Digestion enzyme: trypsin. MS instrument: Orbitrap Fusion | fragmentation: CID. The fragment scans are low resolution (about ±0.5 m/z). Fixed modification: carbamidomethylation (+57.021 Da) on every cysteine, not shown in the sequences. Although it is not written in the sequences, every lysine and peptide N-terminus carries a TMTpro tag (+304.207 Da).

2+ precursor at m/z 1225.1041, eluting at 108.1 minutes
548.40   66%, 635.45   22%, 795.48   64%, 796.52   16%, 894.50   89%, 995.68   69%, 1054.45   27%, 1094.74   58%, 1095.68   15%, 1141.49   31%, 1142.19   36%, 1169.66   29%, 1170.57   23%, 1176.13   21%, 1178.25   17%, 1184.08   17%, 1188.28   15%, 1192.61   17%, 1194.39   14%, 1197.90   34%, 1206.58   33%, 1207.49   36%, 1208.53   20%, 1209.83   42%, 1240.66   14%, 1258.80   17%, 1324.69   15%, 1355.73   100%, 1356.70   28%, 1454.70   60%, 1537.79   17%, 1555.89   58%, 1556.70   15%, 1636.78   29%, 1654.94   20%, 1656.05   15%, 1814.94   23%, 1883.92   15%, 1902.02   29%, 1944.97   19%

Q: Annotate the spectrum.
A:
548.40 y2
635.45 y3
795.48 y4
796.52 y4 isotope
894.50 b6 or y5
995.68 y6
1054.45 b7
1094.74 y7
1095.68 y7 isotope
1141.49 b8
1192.61 y8-NH3
1209.83 y8
1240.66 b9
1355.73 b10
1356.70 b10 isotope
1454.70 b11
1537.79 b12-H2O or y11-H2O
1555.89 y11
1556.70 y11 isotope
1636.78 b13-H2O
1654.94 b13
1656.05 b13 isotope
1814.94 b14
1883.92 b15-H2O
1902.02 b15
1944.97 y15

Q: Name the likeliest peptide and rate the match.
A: SIGCGDCSVDVTVCSPK [0.99]

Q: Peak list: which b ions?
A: b7, b8, b9, b10, b11, b13, b14 and b15.